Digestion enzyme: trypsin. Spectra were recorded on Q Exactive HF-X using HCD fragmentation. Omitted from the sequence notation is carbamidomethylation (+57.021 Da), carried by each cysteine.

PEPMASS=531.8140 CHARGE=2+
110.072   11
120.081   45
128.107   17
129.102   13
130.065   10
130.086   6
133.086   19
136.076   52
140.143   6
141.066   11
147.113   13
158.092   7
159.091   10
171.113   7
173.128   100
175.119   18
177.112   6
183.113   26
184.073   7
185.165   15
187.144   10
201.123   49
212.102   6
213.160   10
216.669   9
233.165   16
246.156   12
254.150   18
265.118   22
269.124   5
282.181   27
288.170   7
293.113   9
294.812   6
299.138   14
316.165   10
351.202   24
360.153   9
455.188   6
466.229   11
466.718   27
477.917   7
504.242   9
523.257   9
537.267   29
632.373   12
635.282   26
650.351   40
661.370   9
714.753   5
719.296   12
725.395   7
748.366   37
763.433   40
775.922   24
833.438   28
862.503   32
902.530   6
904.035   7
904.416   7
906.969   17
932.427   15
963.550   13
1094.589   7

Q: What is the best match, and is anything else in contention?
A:
1. VTVLIADGFK (very strong)

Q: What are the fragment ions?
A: [(147.113, "y1"), (351.202, "y3"), (466.229, "y4"), (537.267, "y5"), (650.351, "y6"), (763.433, "y7"), (862.503, "y8"), (963.550, "y9"), (201.123, "b2"), (129.102, "y1-H2O"), (130.086, "y1-NH3"), (183.113, "b2-H2O"), (282.181, "b3-H2O"), (173.128, "a2"), (185.165, "internal-VL-CO"), (213.160, "internal-VL"), (120.081, "F immonium")]